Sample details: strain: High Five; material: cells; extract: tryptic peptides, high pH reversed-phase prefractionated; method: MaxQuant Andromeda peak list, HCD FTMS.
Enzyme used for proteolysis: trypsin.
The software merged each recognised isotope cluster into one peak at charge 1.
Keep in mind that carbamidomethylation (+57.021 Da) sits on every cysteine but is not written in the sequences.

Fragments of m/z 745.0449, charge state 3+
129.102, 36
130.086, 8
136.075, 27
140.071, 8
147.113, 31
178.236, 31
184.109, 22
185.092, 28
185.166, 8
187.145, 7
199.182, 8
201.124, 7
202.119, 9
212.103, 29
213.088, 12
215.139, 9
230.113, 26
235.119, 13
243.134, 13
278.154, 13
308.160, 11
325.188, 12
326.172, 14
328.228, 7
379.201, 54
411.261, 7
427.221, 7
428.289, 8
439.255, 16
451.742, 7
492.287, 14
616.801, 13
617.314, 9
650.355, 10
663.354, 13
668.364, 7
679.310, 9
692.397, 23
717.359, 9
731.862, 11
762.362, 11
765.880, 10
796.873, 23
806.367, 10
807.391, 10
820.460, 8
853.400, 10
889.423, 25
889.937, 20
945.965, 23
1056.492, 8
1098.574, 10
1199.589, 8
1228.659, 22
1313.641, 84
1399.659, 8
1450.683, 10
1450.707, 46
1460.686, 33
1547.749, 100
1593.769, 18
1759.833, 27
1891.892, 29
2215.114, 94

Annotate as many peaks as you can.
y1 = 147.113 | y2 = 278.154 | y3 = 379.201 | y4 = 492.287 | y6 = 692.397 | y7 = 820.460 | y10 = 1199.589 | y12 = 1313.641 | y13 = 1450.707 | y14 = 1547.749 | y16(2+) = 889.423 | y17(2+) = 945.965 | b2 = 230.113 | y1-H2O = 129.102 | y1-NH3 = 130.086 | y16-H2O = 1759.833 | b2-H2O = 212.103 | b2-NH3 = 213.088 | b3-H2O = 325.188 | b3-NH3 = 326.172 | b4-NH3 = 439.255 | b6-H2O = 668.364 | b8-H2O(2+) = 451.742 | b12-H2O(2+) = 616.801 | b14-H2O(2+) = 762.362 | b15-NH3(2+) = 806.367 | a2 = 202.119 | int TL-CO = 187.145 | int SL = 201.124 | int TL = 215.139 | int PH = 235.119 | int LE = 243.134 | imm. Y = 136.075

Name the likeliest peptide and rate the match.
QTLLETPHGGTDYQSLITMK
Probability: 99%